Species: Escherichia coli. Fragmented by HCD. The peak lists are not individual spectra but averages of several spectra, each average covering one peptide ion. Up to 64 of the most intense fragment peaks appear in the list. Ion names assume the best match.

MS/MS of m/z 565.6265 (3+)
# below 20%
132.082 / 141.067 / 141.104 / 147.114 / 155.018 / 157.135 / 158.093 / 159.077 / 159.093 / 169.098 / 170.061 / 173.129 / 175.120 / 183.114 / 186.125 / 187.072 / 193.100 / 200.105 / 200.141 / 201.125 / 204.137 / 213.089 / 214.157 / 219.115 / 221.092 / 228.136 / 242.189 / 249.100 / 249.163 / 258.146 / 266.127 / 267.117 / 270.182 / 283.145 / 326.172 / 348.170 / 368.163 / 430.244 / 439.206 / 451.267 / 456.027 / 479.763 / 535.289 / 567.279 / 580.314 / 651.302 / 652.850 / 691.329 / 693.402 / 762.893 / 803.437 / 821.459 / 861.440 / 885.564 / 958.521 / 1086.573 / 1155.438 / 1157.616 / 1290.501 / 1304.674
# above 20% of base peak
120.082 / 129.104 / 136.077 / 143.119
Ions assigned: 175.120 is y1, 451.267 is y3, 580.314 is y4, 693.402 is y5, 821.459 is y6, 958.521 is y7, 479.763 is y7^2, 1086.573 is y8, 1157.616 is y9, 1304.674 is y10, 652.850 is y10^2, 762.893 is y12^2, 228.136 is b2, 158.093 is y1-NH3, 143.119 is a1, 200.141 is a2, 193.100 is int. GY-CO, 200.105 is int. AQ, 219.115 is int. FA, 221.092 is int. GY, 266.127 is int. QH, 368.163 is int. GYF, 439.206 is int. GYFA, 120.082 is imm. F, 136.077 is imm. Y
Peptide: [Carbamidomethyl]-LGYFAQHQLEYLR (99%)
Modifications: carbamidomethylation on the N-terminus
Monoisotopic mass: 1693.8576 Da
Bond coverage: 11 of 12
Source protein: Probable ATP-binding protein YheS (yheS, P63389)
Protein positions: 377-389
Taxon: Escherichia coli
Residues the ladder does not order: Y11-L12